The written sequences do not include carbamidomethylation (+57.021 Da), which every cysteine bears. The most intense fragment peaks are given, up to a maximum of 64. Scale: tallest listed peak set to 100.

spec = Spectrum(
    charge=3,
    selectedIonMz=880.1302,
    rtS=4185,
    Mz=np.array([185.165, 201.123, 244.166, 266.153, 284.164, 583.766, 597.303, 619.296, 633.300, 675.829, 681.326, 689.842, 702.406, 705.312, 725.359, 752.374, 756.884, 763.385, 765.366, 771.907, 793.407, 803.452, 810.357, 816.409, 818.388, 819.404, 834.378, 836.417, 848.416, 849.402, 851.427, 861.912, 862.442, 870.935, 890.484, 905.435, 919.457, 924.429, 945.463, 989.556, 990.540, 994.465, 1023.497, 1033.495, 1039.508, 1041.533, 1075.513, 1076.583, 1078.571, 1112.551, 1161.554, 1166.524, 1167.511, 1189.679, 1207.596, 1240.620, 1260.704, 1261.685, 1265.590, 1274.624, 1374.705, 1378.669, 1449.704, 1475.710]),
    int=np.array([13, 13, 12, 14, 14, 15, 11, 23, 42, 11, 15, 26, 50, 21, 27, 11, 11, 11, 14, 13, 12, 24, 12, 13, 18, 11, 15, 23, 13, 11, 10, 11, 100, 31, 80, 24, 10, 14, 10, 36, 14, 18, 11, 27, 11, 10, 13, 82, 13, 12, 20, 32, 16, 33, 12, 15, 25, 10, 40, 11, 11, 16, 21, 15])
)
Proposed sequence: GANPGFHEAIGDVLALSVSTPAHLHK - 90%
PTMs: none; Chemical formula: C118H184N34O35; Mass error: +0.9 ppm; Cleavages seen: 11 of 25; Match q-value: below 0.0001; Protein: Angiotensin-converting enzyme (Ace, P09470); Neutral mass: 2637.369 Da; Order not fixed by the main ion series: G1-E8, A9-I10, G11-D12, P21-K26
Matched peaks: {"y(10)": 1076.583, "y(8)": 890.484, "y(6)": 702.406, "b(13)++": 633.300, "b(13)": 1265.590, "y(9)": 989.556, "y(11)": 1189.679, "b(12)": 1166.524, "b(11)-H2O": 1033.495, "b(15)++": 725.359, "b(14)++": 689.842, "y(12)": 1260.704, "y(7)": 803.452, "b(15)": 1449.704, "b(10)": 994.465, "b(14)": 1378.669, "b(14)-NH3++": 681.326, "b(12)++": 583.766, "int LS": 201.123, "b(17)-H2O++": 816.409, "b(23)-H2O++": 1112.551, "b(8)": 810.357}

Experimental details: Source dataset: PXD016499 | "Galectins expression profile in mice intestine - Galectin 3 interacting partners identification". Organism(s): Mus musculus. Sample details: strain: C57BL/6; material: jejunum enterocytes. The digestion used trypsin. Precursor fragmentation: HCD.